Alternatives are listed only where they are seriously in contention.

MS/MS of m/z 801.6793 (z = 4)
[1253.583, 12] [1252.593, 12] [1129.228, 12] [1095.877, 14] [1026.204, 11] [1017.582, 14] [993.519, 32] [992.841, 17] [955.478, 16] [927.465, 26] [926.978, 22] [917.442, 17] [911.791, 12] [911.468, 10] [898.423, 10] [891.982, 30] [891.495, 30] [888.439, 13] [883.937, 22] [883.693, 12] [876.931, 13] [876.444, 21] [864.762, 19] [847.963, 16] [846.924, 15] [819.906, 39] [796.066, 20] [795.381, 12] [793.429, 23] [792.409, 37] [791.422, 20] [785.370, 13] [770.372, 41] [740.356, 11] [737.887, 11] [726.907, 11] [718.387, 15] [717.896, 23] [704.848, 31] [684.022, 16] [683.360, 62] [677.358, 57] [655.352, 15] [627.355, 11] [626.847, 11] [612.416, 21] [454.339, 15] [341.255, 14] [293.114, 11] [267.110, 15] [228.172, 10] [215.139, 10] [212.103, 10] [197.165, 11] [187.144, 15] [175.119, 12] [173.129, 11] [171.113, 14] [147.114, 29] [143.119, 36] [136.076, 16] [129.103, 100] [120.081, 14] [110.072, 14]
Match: KVIISAPGKNEDVTIVMGVNDDELRPEHK (prob. 90%)
Chemical formula: C138H231N39O46S
Precursor error: +7.0 ppm
Share of listed intensity explained: 39%
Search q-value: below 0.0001
Protein match: Glyceraldehyde-3-phosphate dehydrogenase (gap, A0A4P6HKA0)
Precursor neutral mass: 3202.688 Da
Matched peaks: [(147.114, "y1"), (1252.593, "y10"), (704.848, "y12(2+)"), (770.372, "y13(2+)"), (819.906, "y14(2+)"), (876.444, "y15(2+)"), (926.978, "y16(2+)"), (864.762, "y23(3+)"), (888.439, "y24(3+)"), (917.442, "y25(3+)"), (992.841, "y27(3+)"), (228.172, "b2"), (341.255, "b3"), (454.339, "b4"), (612.416, "b6"), (626.847, "b12(2+)"), (726.907, "b14(2+)"), (129.103, "y1-H2O"), (717.896, "b14-H2O(2+)"), (718.387, "b14-NH3(2+)"), (110.072, "imm. H"), (627.355, "b12(2+) 13C")]

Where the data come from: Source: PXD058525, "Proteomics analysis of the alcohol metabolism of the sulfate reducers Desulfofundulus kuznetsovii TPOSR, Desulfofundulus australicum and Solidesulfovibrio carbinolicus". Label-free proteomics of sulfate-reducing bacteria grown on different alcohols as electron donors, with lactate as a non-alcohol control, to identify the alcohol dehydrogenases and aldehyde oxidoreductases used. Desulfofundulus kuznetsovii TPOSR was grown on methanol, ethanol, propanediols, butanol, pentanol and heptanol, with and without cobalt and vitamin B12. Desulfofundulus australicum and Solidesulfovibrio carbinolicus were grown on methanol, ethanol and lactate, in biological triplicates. Conditions of this sample: material: cells; genotype: wild type; treatment: electron donor: methanol; dose: 20 mM; medium: sulfate basal medium with cobalt and vitamin B12; time: mid-exponential phase. The sample was digested using trypsin. Run on Orbitrap Exploris 480, fragmented with HCD.